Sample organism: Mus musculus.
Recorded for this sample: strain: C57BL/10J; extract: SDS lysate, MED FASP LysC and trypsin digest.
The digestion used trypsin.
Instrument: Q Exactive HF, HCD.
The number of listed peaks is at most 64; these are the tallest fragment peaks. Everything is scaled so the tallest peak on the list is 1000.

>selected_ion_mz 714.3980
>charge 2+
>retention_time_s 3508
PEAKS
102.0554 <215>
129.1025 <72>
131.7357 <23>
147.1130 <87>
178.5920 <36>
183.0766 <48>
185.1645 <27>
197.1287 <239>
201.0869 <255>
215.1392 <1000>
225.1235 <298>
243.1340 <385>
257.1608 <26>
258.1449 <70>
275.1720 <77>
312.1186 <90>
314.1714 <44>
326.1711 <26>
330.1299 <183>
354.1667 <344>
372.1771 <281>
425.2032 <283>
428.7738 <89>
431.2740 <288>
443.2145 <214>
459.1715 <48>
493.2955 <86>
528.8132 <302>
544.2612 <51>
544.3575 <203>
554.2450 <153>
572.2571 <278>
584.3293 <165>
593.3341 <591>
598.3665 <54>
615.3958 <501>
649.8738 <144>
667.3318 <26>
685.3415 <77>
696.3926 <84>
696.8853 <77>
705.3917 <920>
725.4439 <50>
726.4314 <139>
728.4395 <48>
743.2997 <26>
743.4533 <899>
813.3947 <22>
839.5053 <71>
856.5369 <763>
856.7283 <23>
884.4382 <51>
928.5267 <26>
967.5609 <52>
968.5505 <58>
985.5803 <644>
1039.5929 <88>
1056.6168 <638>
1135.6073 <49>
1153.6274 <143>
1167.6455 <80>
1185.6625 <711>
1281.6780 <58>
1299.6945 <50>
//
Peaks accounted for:
* 215.1392 = a2
* 705.3917 = prec-H2O²⁺
* 743.4533 = y6
* 856.5369 = y7
* 1185.6625 = y10
* 985.5803 = y8
* 1056.6168 = y9
* 593.3341 = y10²⁺
* 615.3958 = y5
* 243.1340 = b2
* 354.1667 = b3-H2O
* 528.8132 = y9²⁺
* 225.1235 = b2-H2O
* 431.2740 = y3
* 425.2032 = b4-H2O
* 372.1771 = b3
* 572.2571 = b5
* 201.0869 = internal-EA
* 102.0554 = a1
* 443.2145 = b4
* 544.3575 = y4
* 330.1299 = internal-EAE
* 584.3293 = y10-H2O²⁺
* 554.2450 = b5-H2O
* 649.8738 = y11²⁺
* 1153.6274 = b10
* 726.4314 = y6-NH3
* 312.1186 = internal-EAE-H2O
* 428.7738 = y7²⁺
* 1039.5929 = y9-NH3
* 147.1130 = y1
* 493.2955 = y8²⁺
* 1167.6455 = y10-H2O
* 685.3415 = b6
* 275.1720 = y2
* 129.1025 = y1-H2O
* 839.5053 = y7-NH3
* 258.1449 = y2-NH3
* 1281.6780 = b11
* 968.5505 = y8-NH3
* 598.3665 = y5-NH3
* 967.5609 = y8-H2O
* 544.2612 = a5
* 884.4382 = b8
* 1135.6073 = b10-H2O
* 183.0766 = internal-EA-H2O
* 314.1714 = internal-IEA
* 667.3318 = b6-H2O
* 257.1608 = y2-H2O
* 813.3947 = b7
Candidate: EIEAEIQALRQK [99%]
Formula: C61H106N18O21
Theoretical neutral mass: 1426.7780 Da
Bond coverage: 11 of 11
Source protein: Neurofilament medium polypeptide (Nefm, P08553)
Species: Mus musculus
Precursor neutral mass: 1426.781 Da
Order not shown by the fragments: none